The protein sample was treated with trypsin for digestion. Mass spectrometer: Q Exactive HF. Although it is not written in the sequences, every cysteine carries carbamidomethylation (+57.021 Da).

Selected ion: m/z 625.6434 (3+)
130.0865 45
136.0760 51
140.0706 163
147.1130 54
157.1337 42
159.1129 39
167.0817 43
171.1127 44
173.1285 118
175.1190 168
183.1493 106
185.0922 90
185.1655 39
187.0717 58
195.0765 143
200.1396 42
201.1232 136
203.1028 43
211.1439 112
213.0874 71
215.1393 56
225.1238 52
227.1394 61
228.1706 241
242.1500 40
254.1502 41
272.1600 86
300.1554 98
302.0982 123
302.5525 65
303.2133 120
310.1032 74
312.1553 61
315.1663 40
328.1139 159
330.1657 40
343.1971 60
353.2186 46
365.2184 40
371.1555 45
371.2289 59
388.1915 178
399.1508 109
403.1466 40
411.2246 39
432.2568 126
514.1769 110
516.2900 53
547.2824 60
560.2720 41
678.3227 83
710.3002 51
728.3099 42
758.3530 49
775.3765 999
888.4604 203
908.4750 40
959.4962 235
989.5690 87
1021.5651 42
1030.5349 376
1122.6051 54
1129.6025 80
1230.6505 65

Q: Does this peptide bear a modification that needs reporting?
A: Nope.

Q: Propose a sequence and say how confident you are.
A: ETDADITVAALPMDEKR
Chance of being right: 0.99

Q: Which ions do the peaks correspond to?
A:
775.38	y6
1030.53	y9
959.50	y8
888.46	y7
388.19	y6^2
175.12	y1
328.11	b3-18
201.12	internal-TV
432.26	y3
302.10	internal-DAD
303.21	y2
173.13	internal-TV-28
211.14	internal-LP
514.18	b5-18
399.15	b4-18
183.15	internal-LP-28
300.16	internal-ADI
272.16	internal-TVA
678.32	y5
1129.60	y10
213.09	b2-18
1230.65	y11
312.16	internal-DIT-18
547.28	y4
343.20	internal-TVAA
187.07	internal-DA
215.14	internal-IT
758.35	y6-17
353.22	internal-AALP
171.11	internal-VA
203.10	a2
728.31	b7-18
254.15	internal-TVA-18
403.15	internal-TDAD
330.17	internal-DIT
242.15	internal-VAA

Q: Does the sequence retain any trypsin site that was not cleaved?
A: The number of missed sites is 1: after K16.

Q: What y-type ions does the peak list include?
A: y1, y2, y3, y4, y5, y6, y7, y8, y9, y10 and y11.

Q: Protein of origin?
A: Glucose-1-phosphate adenylyltransferase (KK1_006153, A0A151U2M6), residues 225 to 241.